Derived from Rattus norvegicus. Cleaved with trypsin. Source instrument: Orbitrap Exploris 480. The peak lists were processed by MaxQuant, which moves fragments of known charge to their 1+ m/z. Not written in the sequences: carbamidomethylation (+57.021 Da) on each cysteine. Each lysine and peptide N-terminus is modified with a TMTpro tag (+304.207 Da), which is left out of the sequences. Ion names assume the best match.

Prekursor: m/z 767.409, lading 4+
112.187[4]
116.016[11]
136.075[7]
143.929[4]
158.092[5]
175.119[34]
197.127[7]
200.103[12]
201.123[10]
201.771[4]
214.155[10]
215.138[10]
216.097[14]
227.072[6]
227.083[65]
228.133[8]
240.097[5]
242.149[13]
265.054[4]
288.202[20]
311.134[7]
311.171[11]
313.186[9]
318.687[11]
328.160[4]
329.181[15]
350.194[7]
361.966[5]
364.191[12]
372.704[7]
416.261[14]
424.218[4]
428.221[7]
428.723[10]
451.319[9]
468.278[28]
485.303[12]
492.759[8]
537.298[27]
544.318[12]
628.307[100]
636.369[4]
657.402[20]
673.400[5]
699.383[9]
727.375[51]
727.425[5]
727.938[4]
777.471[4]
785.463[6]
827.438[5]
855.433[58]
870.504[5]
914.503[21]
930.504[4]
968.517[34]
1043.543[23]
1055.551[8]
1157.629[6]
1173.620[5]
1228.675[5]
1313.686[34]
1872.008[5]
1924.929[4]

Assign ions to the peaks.
y1 175.119; y2 288.202; y3 416.261; y4 544.318; y5 657.402; y6 785.463; y7 914.503; y8 1043.543; b1 468.278; b2 628.307; b3 727.375; b4 855.433; b5 968.517; b6 1055.551; y1-NH3 158.092; a3 699.383; a4 827.438; int LS 201.123; int QL-CO 214.155; int SQ 216.097; int VQ 228.133; int QL 242.149; int QLS-H2O 311.171; int QLS 329.181; immonium Y 136.075

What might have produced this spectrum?
1) YCVQLSQIQSQISALEEQLQQIR | very high

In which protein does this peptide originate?
Keratin, type I cytoskeletal 10 (Krt10, Q6IFW6), residues 399 to 421.

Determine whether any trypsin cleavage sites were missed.
There are none.